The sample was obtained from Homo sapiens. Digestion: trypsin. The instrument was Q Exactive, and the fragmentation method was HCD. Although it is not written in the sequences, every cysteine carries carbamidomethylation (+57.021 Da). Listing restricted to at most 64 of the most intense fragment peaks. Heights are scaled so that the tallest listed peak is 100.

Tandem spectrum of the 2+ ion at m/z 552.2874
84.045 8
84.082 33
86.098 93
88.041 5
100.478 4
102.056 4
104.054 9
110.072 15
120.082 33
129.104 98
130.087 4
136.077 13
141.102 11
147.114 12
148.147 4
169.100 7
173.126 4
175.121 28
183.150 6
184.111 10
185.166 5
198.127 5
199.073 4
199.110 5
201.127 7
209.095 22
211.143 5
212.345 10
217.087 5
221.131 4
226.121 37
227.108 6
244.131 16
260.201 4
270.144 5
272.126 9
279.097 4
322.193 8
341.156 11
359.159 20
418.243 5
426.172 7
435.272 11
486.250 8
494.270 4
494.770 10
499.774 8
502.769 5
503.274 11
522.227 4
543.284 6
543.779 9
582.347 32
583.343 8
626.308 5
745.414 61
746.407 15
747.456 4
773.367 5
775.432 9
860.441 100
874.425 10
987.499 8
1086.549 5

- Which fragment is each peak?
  {"y6+": 860.44, "imm L/I": 86.10, "y5+": 745.41, "b2-H2O+": 226.12, "imm F": 120.08, "imm K-NH3": 84.08, "y4+": 582.35, "y1+": 175.12, "b3+": 359.16, "b2+": 244.13, "imm Y": 136.08, "y3+": 435.27, "b3-H2O+": 341.16, "y7++": 494.77, "parent-NH3++": 543.78, "y7-NH3++": 486.25, "y2+": 322.19, "int DYF": 426.17, "parent-H2O++": 543.28, "b2-NH3+": 227.11, "y3-NH3+": 418.24, "a1+": 88.04, "b4+": 522.23}

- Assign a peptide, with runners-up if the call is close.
  DKDYFLFR (99%)

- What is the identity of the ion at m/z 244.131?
  Assignment for m/z 244.131: b2+, i.e. the first 2 residues (DK), charge 1+.

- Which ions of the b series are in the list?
  b2, b3 and b4.